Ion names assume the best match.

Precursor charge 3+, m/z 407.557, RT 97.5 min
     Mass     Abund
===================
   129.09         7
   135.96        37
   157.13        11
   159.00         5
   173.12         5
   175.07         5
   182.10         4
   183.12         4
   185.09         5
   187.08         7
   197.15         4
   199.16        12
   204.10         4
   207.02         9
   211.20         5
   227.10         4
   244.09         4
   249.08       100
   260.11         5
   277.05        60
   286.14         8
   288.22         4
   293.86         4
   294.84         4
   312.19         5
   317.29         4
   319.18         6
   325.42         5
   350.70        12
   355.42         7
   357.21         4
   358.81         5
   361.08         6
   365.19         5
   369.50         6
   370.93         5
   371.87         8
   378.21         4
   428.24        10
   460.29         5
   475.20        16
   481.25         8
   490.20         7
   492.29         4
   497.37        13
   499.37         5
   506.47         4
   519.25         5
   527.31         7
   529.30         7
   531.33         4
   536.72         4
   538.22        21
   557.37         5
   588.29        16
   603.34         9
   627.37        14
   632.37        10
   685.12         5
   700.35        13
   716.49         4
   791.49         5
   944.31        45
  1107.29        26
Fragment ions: 135.96 [immonium Y], 175.07 [y1], 249.08 [a2], 277.05 [b2], 312.19 [y2], 317.29 [b6²⁺], 358.81 [y6²⁺], 475.20 [y3], 588.29 [y4], 716.49 [y6], 944.31 [y8], 1107.29 [y9]
Call: IYLDGALYHR (very high)
Mods: none | Calculated mass: 1219.6350 Da | Matched intensity: 48% | Backbone bonds with an ion: 7 of 9 | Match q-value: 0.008 | Measured neutral mass: 1219.649 Da | Order taken from the database: L3-D4, G5-A6

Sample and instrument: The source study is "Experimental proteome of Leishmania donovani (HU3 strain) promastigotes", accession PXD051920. In terms of species, the sample is from Leishmania donovani. Conditions of this sample: strain: HU3; material: promastigote cells; time: mid-logarithmic growth phase; medium: RPMI with 10% fetal bovine serum and hemin. The digestion used trypsin. The mass spectrometer was LTQ Orbitrap Velos. Fragments were measured at unit resolution, so match them within 0.5 m/z.